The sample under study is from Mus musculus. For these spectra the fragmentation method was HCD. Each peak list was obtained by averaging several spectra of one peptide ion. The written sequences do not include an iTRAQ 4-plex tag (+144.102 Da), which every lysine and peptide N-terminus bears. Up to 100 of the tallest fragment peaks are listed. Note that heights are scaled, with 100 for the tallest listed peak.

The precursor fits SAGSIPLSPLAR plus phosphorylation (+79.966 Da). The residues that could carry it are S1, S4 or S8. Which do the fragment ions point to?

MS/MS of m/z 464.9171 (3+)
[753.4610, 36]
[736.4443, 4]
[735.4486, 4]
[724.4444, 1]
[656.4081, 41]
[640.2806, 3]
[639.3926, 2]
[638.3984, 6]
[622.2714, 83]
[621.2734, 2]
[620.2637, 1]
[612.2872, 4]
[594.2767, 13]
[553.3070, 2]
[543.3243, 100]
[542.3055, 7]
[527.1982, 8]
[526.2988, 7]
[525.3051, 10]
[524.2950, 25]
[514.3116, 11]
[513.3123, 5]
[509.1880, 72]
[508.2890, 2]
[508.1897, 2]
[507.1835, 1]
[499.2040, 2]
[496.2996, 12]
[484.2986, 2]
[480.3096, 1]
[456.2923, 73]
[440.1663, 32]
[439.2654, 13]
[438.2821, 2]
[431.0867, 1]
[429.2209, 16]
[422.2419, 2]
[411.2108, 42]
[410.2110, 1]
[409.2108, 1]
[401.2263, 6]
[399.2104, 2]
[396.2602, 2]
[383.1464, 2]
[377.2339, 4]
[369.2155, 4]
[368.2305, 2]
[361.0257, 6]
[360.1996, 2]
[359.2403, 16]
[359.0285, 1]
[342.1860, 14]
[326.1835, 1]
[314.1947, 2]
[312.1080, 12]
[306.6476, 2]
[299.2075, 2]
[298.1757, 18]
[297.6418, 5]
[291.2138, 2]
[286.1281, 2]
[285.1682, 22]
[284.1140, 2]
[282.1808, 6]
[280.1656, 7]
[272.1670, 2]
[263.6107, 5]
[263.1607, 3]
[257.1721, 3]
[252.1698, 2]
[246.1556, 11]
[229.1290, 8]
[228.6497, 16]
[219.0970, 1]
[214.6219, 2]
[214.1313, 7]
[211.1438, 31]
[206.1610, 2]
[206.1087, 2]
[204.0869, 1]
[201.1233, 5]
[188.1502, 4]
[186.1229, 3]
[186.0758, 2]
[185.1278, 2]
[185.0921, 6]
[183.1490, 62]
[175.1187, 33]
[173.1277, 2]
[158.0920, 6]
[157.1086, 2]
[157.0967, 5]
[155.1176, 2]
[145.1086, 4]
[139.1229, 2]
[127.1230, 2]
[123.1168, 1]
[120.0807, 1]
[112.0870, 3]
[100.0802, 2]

b1 at 312.1080, b2 at 383.1464 and b3 at 440.1663 can be matched with the modification on S1, but not with it on S4. S1 accounts for y5 at 543.3243, y6 at 656.4081 and y7 at 753.4610, which S8 cannot do. The position is S1, as in S(ph)AGSIPLSPLAR.

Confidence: 99%
Fragment assignments:
543.3243 → y5
622.2714 → b5-H2O
456.2923 → y4
509.1880 → b4-H2O
183.1490 → IP-CO internal
656.4081 → y6
753.4610 → y7
175.1187 → y1
440.1663 → b3
211.1438 → IP internal
285.1682 → b2-H3PO4
298.1757 → SIP internal
359.2403 → y3
228.6497 → y4(2+)
429.2209 → b4-H3PO4
342.1860 → b3-H3PO4
439.2654 → y4-NH3
312.1080 → b1
246.1556 → y2
229.1290 → y2-NH3
527.1982 → b4
542.3055 → b5-H3PO4
526.2988 → y5-NH3
280.1656 → SIP-H2O internal
638.3984 → y6-H2O
185.0921 → SP internal
158.0920 → y1-NH3
282.1808 → PLA internal
157.0967 → SP-CO internal
201.1233 → SI internal
377.2339 → y7(2+)
145.1086 → cleaved tag
612.2872 → a5
369.2155 → SPLA internal
735.4486 → y7-H2O
640.2806 → b5
263.1607 → y5-H2O(2+)
112.0870 → imm(R-NH3)
368.2305 → y7-H2O(2+)
185.1278 → LA internal
499.2040 → a4
639.3926 → y6-H2O+i
272.1670 → y5(2+)
438.2821 → y4-H2O
383.1464 → b2
284.1140 → a1
157.1086 → y1-H2O
173.1277 → SI-CO internal